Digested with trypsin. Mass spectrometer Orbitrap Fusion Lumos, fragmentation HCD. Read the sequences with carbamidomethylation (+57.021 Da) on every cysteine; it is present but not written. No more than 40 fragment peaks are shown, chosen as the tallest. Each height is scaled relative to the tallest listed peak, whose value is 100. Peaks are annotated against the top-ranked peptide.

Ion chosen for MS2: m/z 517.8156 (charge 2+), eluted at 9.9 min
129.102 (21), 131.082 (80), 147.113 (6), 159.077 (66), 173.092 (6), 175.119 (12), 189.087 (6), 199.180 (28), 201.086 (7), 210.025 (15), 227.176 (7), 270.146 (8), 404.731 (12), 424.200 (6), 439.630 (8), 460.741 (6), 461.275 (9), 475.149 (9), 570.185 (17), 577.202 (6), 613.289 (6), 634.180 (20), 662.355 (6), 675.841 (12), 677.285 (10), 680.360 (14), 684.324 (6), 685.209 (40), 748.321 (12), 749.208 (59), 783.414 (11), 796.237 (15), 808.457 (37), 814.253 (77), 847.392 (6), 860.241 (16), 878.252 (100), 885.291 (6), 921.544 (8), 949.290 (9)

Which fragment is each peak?
147.113  y1
680.360  y5
808.457  y6
404.731  y6++
921.544  y7
461.275  y7++
227.176  b2
129.102  y1-H2O
662.355  y5-H2O
199.180  a2

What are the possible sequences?
IIKEKFEK
Assignment confidence: high

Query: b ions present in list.
b2.

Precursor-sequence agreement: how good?
Theory gives m/z 517.8159; the error is then -0.5 ppm.